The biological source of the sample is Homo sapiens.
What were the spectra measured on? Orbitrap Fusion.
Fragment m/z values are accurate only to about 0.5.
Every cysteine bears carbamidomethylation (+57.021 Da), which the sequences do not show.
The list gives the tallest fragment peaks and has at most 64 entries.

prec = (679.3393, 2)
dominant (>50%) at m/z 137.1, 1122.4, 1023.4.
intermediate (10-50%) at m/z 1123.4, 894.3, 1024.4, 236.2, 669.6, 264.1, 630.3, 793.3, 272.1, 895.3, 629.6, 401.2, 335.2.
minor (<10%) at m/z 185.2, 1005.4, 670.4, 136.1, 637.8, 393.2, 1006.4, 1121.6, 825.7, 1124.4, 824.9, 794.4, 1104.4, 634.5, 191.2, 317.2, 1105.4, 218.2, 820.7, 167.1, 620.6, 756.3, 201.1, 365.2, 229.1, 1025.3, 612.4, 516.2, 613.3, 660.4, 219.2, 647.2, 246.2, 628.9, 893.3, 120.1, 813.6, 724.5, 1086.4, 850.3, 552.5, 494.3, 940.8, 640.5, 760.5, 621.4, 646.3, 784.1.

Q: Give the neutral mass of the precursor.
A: With 1.00728 as the proton mass, (m/z − 1.00728) × 2 = 1356.664 Da.

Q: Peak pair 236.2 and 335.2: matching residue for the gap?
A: A gap of 99.0 fits valine (V), residue mass 99.1.

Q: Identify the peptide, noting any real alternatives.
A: VK(+8.01)VETYNDESR(+10.01)
Chance of being right: 0.99

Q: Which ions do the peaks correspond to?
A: y9 = 1122.4 | y8 = 1023.4 | y9+i = 1123.4 | y7 = 894.3 | y8+i = 1024.4 | b2 = 236.2 | y5 = 630.3 | y6 = 793.3 | y2 = 272.1 | y7+i = 895.3 | y10^2 = 629.6 | y3 = 401.2 | b3 = 335.2 | y1 = 185.2 | y8-H2O = 1005.4 | imm(Y) = 136.1 | y6+i = 794.4 | y9-H2O = 1104.4 | b3-H2O = 317.2 | b2-H2O = 218.2 | y1-H2O = 167.1 | y4 = 516.2 | b9 = 1086.4

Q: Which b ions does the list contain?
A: b2, b3 and b9.